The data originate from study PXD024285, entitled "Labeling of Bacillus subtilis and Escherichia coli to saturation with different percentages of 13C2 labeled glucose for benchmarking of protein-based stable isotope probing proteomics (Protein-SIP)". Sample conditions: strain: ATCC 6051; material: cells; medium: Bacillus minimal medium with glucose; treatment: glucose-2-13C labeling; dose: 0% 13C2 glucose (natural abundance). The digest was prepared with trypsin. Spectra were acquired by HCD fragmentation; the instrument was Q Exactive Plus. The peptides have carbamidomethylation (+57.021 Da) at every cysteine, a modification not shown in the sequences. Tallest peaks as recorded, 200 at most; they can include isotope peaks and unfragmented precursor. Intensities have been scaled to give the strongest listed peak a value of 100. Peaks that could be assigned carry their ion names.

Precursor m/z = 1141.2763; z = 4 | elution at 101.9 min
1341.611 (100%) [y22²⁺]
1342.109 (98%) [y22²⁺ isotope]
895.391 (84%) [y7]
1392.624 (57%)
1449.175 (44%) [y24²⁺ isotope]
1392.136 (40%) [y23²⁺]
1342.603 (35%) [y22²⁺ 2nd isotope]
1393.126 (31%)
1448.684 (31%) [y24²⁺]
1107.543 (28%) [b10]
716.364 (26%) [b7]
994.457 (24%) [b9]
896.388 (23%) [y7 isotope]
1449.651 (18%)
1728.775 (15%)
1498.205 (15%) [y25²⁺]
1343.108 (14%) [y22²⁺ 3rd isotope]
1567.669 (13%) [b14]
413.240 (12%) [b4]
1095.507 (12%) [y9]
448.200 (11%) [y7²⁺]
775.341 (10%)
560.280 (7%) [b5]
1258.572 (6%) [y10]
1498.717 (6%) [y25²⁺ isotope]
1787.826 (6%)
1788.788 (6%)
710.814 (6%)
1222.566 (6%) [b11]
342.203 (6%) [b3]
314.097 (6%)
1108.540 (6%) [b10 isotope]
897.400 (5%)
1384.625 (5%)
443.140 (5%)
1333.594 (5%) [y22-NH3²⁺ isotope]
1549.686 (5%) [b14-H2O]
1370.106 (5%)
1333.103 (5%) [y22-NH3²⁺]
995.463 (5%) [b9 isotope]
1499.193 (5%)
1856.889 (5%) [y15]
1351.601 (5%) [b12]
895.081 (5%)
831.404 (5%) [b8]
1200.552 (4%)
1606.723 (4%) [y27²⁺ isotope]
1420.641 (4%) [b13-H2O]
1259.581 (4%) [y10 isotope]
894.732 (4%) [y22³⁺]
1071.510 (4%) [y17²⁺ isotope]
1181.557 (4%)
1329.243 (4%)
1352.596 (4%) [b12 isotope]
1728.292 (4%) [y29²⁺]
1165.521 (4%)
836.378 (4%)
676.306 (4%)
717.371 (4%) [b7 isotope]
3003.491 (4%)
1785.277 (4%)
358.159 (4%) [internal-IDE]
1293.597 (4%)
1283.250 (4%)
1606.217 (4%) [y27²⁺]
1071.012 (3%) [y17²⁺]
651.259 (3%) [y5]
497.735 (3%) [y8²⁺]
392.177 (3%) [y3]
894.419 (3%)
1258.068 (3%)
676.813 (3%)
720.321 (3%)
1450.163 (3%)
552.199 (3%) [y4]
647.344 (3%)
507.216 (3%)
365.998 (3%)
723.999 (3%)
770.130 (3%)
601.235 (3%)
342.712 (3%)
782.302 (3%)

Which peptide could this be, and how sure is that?
VLEAM(ox)GVDYIDESEVLTPADEEFHLNKNEYTVPFVCGCR - 0.99

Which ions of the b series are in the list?
b3, b4, b5, b7, b8, b9, b10, b11, b12 and b14.

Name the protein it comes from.
Pyridoxal 5'-phosphate synthase subunit PdxS (pdxS, P37527, Bacillus subtilis), residues 92 to 130.

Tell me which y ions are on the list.
y3, y4, y5, y7, y8, y9, y10, y15, y17, y22, y23, y24, y25, y27 and y29.

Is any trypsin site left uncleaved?
The chain stayed uncut after K27, which makes 1.